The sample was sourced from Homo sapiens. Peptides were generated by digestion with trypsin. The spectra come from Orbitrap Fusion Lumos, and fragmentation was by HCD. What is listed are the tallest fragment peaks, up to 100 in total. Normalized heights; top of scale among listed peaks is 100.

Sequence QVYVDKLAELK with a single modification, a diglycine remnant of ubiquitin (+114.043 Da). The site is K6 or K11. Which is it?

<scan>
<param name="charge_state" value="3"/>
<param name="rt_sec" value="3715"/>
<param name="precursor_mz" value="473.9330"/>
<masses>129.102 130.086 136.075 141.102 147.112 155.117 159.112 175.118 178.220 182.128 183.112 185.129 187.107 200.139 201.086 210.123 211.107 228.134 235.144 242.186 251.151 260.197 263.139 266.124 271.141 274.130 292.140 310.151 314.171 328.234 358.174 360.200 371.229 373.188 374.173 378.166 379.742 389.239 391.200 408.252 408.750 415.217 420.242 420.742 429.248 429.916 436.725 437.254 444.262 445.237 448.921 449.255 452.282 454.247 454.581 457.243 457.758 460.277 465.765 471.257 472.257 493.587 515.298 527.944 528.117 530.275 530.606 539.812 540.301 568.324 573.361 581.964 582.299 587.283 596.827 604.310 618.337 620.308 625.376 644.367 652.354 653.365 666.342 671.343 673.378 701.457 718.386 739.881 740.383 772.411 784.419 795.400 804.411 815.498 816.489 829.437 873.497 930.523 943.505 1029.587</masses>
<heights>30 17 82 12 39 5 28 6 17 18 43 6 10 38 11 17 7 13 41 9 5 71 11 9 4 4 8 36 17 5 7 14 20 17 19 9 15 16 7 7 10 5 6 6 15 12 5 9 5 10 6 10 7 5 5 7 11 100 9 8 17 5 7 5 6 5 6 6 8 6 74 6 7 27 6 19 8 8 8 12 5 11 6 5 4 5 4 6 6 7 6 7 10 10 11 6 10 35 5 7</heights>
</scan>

Result: site K6, QVYVDK[GG]LAELK. Modification at K6 explains y2 at 260.197, y4 at 460.277 and y5 at 573.361; modification at K11 does not.

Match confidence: almost certain
Annotation: y1-H2O = 129.102; y1-NH3 = 130.086; immonium Y = 136.075; y1 = 147.112; int. LA = 185.129; a2 = 200.139; int. AE = 201.086; b2-H2O = 210.123; b2-NH3 = 211.107; b2 = 228.134; int. VY-CO = 235.144; y2-H2O = 242.186; y2 = 260.197; int. VY = 263.139; int. LAE = 314.171; int. DK[GG] = 358.174; y3-H2O = 371.229; b3-H2O = 373.188; b3-NH3 = 374.173; int. YVD = 378.166; y3 = 389.239; b3 = 391.200; y6++ = 408.252; b6-H2O++ = 415.217; int. VDK[GG] = 457.243; y4 = 460.277; y7++ = 465.765; int. DK[GG]L = 471.257; b4-H2O = 472.257; y8++ = 515.298; y5 = 573.361; b5-H2O = 587.283; y9++ = 596.827; y6 = 815.498; y7 = 930.523; y8 = 1029.587